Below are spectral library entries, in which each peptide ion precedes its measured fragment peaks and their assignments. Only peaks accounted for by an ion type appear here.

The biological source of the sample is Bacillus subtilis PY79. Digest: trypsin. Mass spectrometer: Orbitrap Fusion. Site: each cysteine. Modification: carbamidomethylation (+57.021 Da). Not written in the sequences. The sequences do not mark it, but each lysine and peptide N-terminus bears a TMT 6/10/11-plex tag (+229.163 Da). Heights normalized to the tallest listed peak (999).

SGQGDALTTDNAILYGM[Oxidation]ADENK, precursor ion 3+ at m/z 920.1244
1360.660 <946> (b12)
1342.649 <95> (b12-H2O)
1289.622 <180> (b11)
1221.635 <155> (y9-CH4SO)
1175.574 <237> (b10)
1108.548 <291> (y8-CH4SO)
1060.550 <86> (b9)
1042.535 <164> (b9-H2O)
959.501 <500> (b8)
945.486 <426> (y7-CH4SO)
941.492 <216> (b8-H2O)
888.466 <158> (y6-CH4SO)
858.454 <999> (b7)
830.459 <154> (a7)
805.427 <259> (y5)
745.370 <855> (b6)
734.390 <219> (y4)
674.333 <678> (b5)
619.364 <300> (y3)
490.320 <229> (y2)
376.277 <556> (y1)
230.171 <816> (tag ion)
136.076 <157> (imm(Y))
Certainty: 99%

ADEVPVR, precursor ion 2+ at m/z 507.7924
1014.581 <999> (precursor)
741.401 <79> (b5)
714.381 <64> (y6)
644.348 <559> (b4)
616.353 <164> (a4)
599.353 <312> (y5)
545.279 <642> (b3)
517.284 <142> (a3)
470.310 <253> (y4)
416.236 <267> (b2)
371.241 <119> (y3)
354.215 <281> (y3-NH3)
301.208 <50> (b1)
257.161 <43> (y2-NH3)
230.171 <377> (tag ion)
175.119 <383> (y1)
158.093 <53> (y1-NH3)
102.055 <51> (imm(E))
Certainty: 99%

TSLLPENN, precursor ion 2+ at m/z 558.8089
870.515 <70> (b6)
644.419 <656> (b4)
616.424 <149> (a4)
531.335 <999> (b3)
513.324 <109> (b3-H2O)
503.340 <350> (a3)
456.173 <112> (y4-NH3)
418.251 <425> (b2)
341.146 <98> (internal PEN)
331.219 <75> (b1)
247.104 <97> (y2)
230.170 <432> (tag ion)
230.078 <94> (y2-NH3)
133.061 <104> (y1)
Certainty: 99%

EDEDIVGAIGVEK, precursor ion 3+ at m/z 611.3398
1058.522 <305> (b8)
1030.525 <66> (a8)
987.485 <489> (b7)
930.464 <201> (b6)
902.554 <67> (y7)
831.396 <920> (b5)
813.385 <49> (b5-H2O)
774.495 <90> (y5)
718.311 <999> (b4)
700.301 <29> (b4-H2O)
661.410 <672> (y4)
604.389 <157> (y3)
603.284 <44> (b3)
505.320 <386> (y2)
487.310 <43> (y2-H2O)
474.241 <70> (b2)
376.277 <299> (y1)
230.171 <193> (tag ion)
157.097 <41> (internal VG)
102.055 <52> (imm(E))
Certainty: 99%